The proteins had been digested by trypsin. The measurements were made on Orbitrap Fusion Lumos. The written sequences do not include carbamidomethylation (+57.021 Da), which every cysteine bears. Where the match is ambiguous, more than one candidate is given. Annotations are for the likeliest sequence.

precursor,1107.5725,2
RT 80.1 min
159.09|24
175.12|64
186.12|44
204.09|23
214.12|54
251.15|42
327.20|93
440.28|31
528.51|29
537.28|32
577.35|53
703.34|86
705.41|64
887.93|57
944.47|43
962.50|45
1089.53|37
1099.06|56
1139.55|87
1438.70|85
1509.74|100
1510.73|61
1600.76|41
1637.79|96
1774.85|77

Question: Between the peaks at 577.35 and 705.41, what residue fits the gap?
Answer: They sit 128.06 apart, and that matches glutamine (Q) (residue mass 128.06).

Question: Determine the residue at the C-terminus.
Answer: R = arginine.

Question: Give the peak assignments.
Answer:
| m/z | ion |
|---|---|
| 1509.74 | y14 |
| 1637.79 | y15 |
| 327.20 | b3 |
| 1139.55 | y10 |
| 703.34 | y7 |
| 1438.70 | y13 |
| 1774.85 | y16 |
| 175.12 | y1 |
| 705.41 | b6 |
| 887.93 | y16++ |
| 1099.06 | precursor-NH3++ |
| 214.12 | b2 |
| 577.35 | b5 |
| 962.50 | b9 |
| 186.12 | a2 |
| 944.47 | y17++ |
| 251.15 | int LH |
| 440.28 | b4 |
| 159.09 | immonium W |

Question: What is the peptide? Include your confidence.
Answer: NVLLHQAGEIWHISASPADR [high]

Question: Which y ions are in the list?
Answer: y1, y7, y10, y13, y14, y15, y16 and y17.

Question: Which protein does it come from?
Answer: EARP and GARP complex-interacting protein 1 (EIPR1, Q53HC9), residues 58 to 77.

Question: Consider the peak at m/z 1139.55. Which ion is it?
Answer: Ion y10 is the peak at m/z 1139.55: the last 10 residues (WHISASPADR), charge 1+.

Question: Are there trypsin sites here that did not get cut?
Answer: No, none.